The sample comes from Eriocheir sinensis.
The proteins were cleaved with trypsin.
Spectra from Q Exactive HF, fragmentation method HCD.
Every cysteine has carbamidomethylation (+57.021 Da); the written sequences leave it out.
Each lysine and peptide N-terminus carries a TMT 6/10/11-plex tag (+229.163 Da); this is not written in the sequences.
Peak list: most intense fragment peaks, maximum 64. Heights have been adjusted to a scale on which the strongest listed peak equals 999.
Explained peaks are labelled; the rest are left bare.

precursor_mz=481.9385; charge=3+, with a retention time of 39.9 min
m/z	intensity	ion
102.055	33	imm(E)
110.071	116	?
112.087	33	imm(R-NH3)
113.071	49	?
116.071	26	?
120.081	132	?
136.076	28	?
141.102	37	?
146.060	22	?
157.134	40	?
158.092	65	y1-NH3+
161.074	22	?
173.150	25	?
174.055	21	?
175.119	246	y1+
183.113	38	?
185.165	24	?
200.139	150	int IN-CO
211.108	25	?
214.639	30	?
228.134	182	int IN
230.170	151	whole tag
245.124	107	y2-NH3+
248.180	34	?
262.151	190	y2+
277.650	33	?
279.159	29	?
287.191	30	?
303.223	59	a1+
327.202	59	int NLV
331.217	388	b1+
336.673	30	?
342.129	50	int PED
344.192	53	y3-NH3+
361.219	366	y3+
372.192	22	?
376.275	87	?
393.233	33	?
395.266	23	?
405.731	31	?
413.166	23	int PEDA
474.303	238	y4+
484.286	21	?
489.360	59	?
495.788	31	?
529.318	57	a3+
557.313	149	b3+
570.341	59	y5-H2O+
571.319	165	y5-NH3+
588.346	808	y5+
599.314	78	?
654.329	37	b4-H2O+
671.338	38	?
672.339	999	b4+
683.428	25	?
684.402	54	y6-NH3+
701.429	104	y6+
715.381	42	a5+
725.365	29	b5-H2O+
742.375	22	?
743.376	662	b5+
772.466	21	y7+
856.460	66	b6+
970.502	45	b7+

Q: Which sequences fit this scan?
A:
1) TPEDAINLVSR [very strong]

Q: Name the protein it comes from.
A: Glycogen synthase kinase 3 (A0A1L6KTE0), residues 253 to 263 (shared; other genes: 1).

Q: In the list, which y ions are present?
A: y1, y2, y3, y4, y5, y6 and y7.

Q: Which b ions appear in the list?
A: b1, b3, b4, b5, b6 and b7.